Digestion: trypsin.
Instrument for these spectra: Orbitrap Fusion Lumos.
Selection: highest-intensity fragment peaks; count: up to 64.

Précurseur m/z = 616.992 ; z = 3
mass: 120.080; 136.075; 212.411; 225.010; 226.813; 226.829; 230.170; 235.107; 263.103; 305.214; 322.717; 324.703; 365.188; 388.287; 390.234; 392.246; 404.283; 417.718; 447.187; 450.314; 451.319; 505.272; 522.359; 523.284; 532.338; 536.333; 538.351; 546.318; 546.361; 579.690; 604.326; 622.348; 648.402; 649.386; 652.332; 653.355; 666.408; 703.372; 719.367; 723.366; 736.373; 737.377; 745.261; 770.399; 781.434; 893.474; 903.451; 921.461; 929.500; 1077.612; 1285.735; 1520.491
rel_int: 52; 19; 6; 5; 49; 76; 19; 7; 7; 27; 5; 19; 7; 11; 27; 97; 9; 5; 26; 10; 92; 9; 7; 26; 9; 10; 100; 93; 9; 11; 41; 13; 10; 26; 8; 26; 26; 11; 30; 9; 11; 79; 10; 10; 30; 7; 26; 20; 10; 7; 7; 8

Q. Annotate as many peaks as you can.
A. 451.319 y1, 538.351 y2, 666.408 y3, 781.434 y4, 523.284 b1, 622.348 b2, 737.377 b3, 921.461 b5, 648.402 y3-18, 649.386 y3-17, 324.703 y3-18(2+), 719.367 b3-18, 903.451 b5-18, 235.107 SF internal, 263.103 FD internal, 447.187 DPSF internal, 120.080 imm. F, 305.214 intact tag

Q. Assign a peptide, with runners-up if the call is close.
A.
  [TMTpro]-W[Dioxidation]VDPSFDQSK[TMTpro] [strong]

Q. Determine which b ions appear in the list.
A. b1, b2, b3 and b5.

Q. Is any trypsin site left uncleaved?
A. No site was missed.

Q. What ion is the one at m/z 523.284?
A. Peak m/z 523.284 -> b1: the first residue (W), charge 1+.

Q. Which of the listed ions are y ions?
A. y1, y2, y3 and y4.